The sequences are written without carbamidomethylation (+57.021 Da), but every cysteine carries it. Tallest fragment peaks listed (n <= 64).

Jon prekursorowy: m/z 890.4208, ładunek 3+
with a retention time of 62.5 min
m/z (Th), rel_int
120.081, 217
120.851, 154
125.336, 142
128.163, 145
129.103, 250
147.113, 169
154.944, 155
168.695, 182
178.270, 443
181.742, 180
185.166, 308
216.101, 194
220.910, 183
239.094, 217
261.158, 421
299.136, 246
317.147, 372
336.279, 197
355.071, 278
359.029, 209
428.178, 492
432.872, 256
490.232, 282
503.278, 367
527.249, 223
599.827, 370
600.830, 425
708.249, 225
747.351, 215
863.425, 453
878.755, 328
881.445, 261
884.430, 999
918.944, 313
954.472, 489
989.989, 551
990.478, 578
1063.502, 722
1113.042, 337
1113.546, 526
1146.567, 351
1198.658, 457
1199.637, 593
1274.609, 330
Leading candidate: QSTQVM(+15.99)AASMSAFDPLKNQDEINK
Confidence: high, 90%
PTMs: oxidation on M6
Chemical formula: C111H181N31O41S2
Monoisotopic mass: 2668.2473 Da
Share of listed intensity explained: 52%
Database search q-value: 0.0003
Protein: Protein TFG (TFG, Q92734)
Taxon: Homo sapiens
Precursor neutral mass: 2668.241 Da
Order not fixed by the main ion series: Q1-S2, S9-D14, P15-D20, E21-I22
Matched peaks: 884.430 prec-H2O+++, 1063.502 y19++, 989.989 y18++, 1113.546 y20++ isotope, 428.178 b4-NH3+, 954.472 y17++, 1198.658 y10+, 261.158 y2+, 317.147 b3+, 599.827 y10++, 503.278 y4+, 1113.042 y20++, 918.944 y16++, 129.103 y1-H2O+, 299.136 b3-H2O+, 527.249 b5-NH3+, 120.081 immonium F, 216.101 b2+, 147.113 y1+

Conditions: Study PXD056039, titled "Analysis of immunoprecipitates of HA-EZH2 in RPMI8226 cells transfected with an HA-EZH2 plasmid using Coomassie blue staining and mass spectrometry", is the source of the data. The sample was sourced from Homo sapiens. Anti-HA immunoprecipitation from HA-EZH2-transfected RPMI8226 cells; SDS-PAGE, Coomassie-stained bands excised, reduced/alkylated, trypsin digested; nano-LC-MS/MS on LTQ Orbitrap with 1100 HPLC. Sample details: strain: RPMI8226; material: myeloma cell line immunoprecipitate; genotype: transfected with HA-EZH2 plasmid; treatment: anti-HA immunoprecipitation (bait HA-EZH2); extract: anti-HA immunoprecipitate, SDS-PAGE gel band, trypsin digest. Protease: trypsin. The fragmentation method was HCD, and the measurements were made on LTQ Orbitrap.